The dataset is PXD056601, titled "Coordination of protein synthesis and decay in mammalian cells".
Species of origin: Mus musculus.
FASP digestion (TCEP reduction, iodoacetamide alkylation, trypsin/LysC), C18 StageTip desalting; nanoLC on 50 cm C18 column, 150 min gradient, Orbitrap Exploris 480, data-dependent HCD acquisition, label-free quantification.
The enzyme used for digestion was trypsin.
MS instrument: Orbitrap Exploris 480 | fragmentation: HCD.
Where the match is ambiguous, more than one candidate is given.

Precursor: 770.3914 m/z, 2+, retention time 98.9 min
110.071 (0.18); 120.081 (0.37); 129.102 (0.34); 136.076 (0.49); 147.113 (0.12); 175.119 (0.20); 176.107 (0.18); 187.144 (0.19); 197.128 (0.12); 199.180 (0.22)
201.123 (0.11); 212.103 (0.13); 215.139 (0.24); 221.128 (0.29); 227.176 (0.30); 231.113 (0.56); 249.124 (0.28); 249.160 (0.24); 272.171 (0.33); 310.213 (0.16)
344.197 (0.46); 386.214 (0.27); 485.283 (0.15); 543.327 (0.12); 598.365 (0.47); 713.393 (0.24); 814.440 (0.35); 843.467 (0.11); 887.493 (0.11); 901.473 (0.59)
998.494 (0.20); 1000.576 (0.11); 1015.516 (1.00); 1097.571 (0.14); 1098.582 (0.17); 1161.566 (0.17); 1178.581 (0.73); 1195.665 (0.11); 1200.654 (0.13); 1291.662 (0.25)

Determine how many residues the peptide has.
The peptide is 13 residues long.

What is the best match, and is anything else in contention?
- FTLYNSTDLVNPR: 99%

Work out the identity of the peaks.
175.119 = y1, 272.171 = y2, 386.214 = y3, 485.283 = y4, 598.365 = y5, 713.393 = y6, 814.440 = y7, 901.473 = y8, 1015.516 = y9, 1178.581 = y10, 1291.662 = y11, 249.124 = b2, 998.494 = y9-NH3, 231.113 = b2-H2O, 344.197 = b3-H2O, 221.128 = a2, 187.144 = internal TL-CO, 197.128 = internal TL-H2O, 212.103 = internal NP, 215.139 = internal TL, 120.081 = imm F, 136.076 = imm Y

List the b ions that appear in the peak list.
b2.

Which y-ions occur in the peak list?
y1, y2, y3, y4, y5, y6, y7, y8, y9, y10 and y11.

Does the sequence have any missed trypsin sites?
Missed cleavages: none.

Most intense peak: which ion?
The ion y9 accounts for m/z 1015.516: the last 9 residues (NSTDLVNPR), charge 1+.